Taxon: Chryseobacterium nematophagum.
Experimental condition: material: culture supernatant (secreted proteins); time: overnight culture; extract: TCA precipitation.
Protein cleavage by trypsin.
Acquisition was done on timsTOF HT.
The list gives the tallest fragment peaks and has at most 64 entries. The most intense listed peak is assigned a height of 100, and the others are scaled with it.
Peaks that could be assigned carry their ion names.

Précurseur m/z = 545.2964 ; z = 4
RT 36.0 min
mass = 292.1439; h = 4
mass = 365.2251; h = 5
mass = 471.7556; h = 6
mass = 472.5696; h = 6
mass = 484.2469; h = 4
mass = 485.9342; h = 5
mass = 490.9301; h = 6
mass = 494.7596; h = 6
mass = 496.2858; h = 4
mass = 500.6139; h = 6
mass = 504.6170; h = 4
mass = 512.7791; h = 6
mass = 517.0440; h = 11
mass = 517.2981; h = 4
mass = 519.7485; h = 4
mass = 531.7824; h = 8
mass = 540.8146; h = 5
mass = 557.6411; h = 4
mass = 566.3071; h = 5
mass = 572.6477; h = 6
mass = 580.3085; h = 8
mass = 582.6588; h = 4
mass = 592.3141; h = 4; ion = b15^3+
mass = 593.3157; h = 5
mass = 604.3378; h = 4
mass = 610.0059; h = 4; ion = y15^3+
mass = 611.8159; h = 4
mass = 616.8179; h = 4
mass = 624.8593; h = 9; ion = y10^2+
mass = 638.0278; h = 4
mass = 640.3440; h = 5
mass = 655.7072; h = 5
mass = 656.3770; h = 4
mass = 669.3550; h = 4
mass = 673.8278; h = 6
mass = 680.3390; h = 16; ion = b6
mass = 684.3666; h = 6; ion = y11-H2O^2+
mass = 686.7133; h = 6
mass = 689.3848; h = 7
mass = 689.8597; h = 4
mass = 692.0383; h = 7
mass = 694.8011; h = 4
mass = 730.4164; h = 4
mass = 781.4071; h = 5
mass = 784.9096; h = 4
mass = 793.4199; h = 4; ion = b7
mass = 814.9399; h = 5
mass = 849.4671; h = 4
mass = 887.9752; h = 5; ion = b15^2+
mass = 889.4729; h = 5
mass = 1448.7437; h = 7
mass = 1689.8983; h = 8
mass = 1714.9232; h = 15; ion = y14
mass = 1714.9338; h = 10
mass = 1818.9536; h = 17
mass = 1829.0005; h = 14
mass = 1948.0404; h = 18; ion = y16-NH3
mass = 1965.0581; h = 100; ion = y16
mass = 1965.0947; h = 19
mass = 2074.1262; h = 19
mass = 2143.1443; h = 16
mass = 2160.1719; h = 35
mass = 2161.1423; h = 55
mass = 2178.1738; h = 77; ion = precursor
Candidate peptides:
1. NVHLSEIHELRDFAIKEK (confidence 0.90)
Formula: C97H156N28O29
Explained intensity: 38%
Bonds covered: 7 of 17
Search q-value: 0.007
From protein: Phosphoribosylamine--glycine ligase (purD, A0A3M7LCL0)
Location: 43-60